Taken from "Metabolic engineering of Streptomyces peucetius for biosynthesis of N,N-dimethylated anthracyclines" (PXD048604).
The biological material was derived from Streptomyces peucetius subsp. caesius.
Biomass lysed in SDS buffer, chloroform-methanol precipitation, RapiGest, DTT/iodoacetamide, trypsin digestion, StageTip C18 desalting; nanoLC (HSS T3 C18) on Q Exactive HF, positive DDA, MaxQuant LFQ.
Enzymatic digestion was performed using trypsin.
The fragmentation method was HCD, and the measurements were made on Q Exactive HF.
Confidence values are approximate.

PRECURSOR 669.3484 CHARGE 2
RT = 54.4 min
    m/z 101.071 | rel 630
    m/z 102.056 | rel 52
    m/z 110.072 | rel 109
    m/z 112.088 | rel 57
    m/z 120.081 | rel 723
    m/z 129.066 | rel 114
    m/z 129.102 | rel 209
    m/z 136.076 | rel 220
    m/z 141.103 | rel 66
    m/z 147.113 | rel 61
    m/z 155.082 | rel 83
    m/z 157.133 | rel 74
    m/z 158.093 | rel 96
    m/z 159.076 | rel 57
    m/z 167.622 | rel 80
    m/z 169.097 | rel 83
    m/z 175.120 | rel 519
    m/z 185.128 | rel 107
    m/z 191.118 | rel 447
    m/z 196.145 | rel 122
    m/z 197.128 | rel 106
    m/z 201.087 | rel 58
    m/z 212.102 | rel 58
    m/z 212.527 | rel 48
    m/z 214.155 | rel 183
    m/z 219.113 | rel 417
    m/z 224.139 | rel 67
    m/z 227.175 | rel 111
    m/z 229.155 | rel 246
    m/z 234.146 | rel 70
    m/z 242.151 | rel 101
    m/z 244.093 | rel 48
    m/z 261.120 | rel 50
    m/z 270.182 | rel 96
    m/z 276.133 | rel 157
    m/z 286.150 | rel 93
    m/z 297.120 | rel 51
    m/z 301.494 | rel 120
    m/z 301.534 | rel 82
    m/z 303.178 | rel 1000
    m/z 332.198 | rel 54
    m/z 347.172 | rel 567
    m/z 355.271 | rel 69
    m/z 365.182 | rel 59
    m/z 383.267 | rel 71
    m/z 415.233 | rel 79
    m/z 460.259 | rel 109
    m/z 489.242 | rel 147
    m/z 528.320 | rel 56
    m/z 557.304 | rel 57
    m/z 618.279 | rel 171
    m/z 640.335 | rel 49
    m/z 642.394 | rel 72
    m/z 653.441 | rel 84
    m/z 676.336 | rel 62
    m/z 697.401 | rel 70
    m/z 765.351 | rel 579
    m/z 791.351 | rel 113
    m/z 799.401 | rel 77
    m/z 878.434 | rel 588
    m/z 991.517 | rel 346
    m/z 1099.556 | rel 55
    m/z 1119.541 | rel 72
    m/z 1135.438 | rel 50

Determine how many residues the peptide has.
11 residues.

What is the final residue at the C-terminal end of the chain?
Arginine (R)

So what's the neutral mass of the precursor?
By the relation M = (m/z − 1.00728) × 2, M is 1336.682 Da.

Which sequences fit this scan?
1. AFQILFEADQR (confidence 99%)

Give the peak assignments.
101.071	Imm-Q
102.056	Imm-E
112.088	Imm-R-NH3
120.081	Imm-F
158.093	y1-NH3
175.120	y1
191.118	a2
201.087	int(EA)
214.155	int(QI-CO)
219.113	b2
227.175	int(IL)
242.151	int(QI)
244.093	int(DQ)
276.133	int(FQ)
286.150	y2-NH3
303.178	y2
347.172	b3
460.259	b4
489.242	y4
618.279	y5
765.351	y6
878.434	y7
991.517	y8

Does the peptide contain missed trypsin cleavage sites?
Missed sites: 0.